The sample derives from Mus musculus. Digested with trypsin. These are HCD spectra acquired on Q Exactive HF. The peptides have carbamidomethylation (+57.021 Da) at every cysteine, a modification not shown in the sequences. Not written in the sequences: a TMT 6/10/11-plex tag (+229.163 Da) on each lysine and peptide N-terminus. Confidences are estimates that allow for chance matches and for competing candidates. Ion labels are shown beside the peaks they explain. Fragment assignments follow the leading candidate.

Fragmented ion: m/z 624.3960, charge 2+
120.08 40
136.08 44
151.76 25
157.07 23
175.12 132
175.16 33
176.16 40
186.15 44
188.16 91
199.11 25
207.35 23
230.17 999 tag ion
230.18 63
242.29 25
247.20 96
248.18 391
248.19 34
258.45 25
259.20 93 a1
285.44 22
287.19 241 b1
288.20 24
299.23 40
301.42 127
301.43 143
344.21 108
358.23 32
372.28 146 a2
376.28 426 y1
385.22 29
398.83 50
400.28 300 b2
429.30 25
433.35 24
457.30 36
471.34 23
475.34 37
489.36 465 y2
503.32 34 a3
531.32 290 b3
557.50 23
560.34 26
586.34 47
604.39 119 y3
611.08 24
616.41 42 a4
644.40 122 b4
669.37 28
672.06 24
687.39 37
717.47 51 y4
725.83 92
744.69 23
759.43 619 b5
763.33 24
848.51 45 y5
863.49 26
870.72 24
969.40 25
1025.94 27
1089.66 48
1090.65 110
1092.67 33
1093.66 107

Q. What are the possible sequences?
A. GLMLDLK
Confidence: 0.99

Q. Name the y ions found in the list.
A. y1, y2, y3, y4 and y5.

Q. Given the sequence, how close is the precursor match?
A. Calculation gives m/z 624.3935, hence an error of +4.0 ppm.

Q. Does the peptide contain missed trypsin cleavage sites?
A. No missed sites.

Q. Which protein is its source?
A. Neurexin-3 (Nrxn3, Q6P9K9), residues 174 to 180.